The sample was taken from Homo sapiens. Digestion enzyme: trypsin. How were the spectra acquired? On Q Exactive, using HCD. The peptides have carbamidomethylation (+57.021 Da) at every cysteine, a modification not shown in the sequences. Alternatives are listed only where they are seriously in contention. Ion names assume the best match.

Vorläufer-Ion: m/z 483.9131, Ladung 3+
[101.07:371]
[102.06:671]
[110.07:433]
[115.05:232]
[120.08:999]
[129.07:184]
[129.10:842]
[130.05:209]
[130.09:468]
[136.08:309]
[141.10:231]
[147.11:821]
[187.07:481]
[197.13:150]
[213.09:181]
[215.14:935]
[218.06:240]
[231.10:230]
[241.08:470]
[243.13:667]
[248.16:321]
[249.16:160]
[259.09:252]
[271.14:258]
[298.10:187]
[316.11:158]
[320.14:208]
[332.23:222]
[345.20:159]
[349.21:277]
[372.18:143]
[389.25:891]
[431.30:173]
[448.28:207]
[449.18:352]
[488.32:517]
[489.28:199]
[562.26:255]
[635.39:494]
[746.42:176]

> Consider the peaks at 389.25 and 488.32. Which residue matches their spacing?
Delta = 99.07; match: valine (V) (residue mass 99.07).

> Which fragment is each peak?
101.07 [imm. Q], 102.06 [imm. E], 120.08 [imm. F], 129.10 [y1-H2O+], 130.09 [y1-NH3+], 147.11 [y1+], 187.07 [int. EG], 215.14 [a2+], 231.10 [int. EE-CO], 241.08 [int. EE-H2O], 243.13 [b2+], 259.09 [int. EE], 298.10 [int. EEG-H2O], 316.11 [int. EEG], 372.18 [b3+], 389.25 [y2+], 488.32 [y3+], 489.28 [int. FVK(gg)], 635.39 [y4+], 746.42 [y5-NH3+]

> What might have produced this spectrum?
LEEEGEQFVK(gg)K - confident